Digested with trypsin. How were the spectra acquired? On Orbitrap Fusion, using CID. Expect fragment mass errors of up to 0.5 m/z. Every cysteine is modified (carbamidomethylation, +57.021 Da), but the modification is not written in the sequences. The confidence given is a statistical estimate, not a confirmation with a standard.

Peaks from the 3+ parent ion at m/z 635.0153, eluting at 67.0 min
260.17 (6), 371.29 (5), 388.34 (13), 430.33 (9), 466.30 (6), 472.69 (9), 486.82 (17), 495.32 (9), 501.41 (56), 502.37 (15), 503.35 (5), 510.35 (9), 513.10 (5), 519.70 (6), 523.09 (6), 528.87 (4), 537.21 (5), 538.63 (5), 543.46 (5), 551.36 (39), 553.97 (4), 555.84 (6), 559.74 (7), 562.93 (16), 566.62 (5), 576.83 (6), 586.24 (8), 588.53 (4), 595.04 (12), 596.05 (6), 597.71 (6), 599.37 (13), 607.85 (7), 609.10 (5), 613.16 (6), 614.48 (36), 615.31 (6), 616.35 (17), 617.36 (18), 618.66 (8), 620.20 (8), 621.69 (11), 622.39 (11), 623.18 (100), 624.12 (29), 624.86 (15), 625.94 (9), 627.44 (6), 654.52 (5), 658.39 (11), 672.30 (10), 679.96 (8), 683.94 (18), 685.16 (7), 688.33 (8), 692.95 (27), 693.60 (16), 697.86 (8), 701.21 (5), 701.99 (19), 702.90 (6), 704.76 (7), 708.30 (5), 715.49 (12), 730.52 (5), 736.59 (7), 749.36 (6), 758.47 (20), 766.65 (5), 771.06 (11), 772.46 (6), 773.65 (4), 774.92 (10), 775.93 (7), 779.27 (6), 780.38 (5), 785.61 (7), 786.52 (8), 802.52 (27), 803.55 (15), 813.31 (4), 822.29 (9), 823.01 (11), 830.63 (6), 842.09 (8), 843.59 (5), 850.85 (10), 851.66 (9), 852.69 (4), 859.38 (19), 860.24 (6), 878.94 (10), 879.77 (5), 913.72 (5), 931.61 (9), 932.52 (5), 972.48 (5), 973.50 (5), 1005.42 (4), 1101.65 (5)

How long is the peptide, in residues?
It contains 16 residues.

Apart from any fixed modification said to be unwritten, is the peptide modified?
Negative.

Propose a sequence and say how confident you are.
SDLEREEIESTLLQLK
Conf.: 0.99

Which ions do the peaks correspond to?
501.41 y4
551.36 b9 2+
614.48 y5
802.52 y7
692.95 b12-H2O 2+
758.47 b13 2+
701.99 b12 2+
859.38 b7
486.82 b8 2+
803.55 y7 iso1
502.37 y4 iso1
388.34 y3
595.04 b10 2+
715.49 y6
878.94 b15 2+
931.61 y8
430.33 b7 2+
822.29 b14 2+
860.24 b7 iso1
615.31 y5 iso1
466.30 y8 2+
260.17 y2
972.48 b8
932.52 y8 iso1
1101.65 b9
371.29 y3-NH3

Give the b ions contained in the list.
b7, b8, b9, b10, b12, b13, b14 and b15.